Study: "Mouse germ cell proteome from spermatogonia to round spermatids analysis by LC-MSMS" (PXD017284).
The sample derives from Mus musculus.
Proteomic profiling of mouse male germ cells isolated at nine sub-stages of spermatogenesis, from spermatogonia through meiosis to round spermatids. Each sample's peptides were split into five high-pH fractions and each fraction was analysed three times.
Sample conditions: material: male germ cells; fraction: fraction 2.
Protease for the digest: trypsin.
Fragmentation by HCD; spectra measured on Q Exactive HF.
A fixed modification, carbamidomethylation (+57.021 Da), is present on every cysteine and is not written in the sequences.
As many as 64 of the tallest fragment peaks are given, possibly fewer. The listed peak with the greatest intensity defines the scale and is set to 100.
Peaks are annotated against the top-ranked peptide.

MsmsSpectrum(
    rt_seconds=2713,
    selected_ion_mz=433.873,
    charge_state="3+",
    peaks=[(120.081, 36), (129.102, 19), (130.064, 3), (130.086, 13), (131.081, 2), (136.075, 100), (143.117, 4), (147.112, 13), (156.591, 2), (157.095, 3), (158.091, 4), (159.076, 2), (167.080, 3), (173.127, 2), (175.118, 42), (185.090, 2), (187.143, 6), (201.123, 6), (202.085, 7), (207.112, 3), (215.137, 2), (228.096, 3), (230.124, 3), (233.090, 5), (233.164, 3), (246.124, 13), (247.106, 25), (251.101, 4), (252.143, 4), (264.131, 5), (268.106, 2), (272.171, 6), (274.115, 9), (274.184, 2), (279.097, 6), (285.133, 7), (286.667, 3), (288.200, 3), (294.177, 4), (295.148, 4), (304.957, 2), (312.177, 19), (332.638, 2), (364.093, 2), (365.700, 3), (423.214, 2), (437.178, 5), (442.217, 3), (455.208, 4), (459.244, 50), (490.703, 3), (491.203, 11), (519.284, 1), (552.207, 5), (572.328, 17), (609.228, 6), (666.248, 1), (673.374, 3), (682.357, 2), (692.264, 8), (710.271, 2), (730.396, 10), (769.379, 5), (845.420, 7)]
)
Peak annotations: 175.118 [y1 +R], 312.177 [y2 +H], 156.591 [y2^2], 459.244 [y3 +F], 230.124 [y3^2], 572.328 [y4 +I], 286.667 [y4^2], 673.374 [y5 +T], 730.396 [y6 +G], 365.700 [y6^2], 845.420 [y7 +D], 423.214 [y7^2], 158.091 [y1-NH3], 295.148 [y2-NH3], 442.217 [y3-NH3], 274.115 [b2-H2O], 437.178 [b3-H2O], 552.207 [b4-H2O], 609.228 [b5-H2O], 710.271 [b6-H2O], 264.131 [a2], 131.081 [internal GT-CO], 159.076 [internal GT], 187.143 [internal TI-CO], 215.137 [internal TI], 251.101 [internal YD-CO], 279.097 [internal YD], 285.133 [internal FH], 120.081 [imm. F], 136.075 [imm. Y]
Proposed peptide: QYYDGTIFHR
ID confidence: 99%
Mods: none; Share of listed intensity explained: 66%; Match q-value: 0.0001; Protein match: RING-type E3 ubiquitin-protein ligase PPIL2 (Ppil2, Q9D787); Position in protein: 314-323; Species: Mus musculus; Stretches of unproven order: Q1-Y3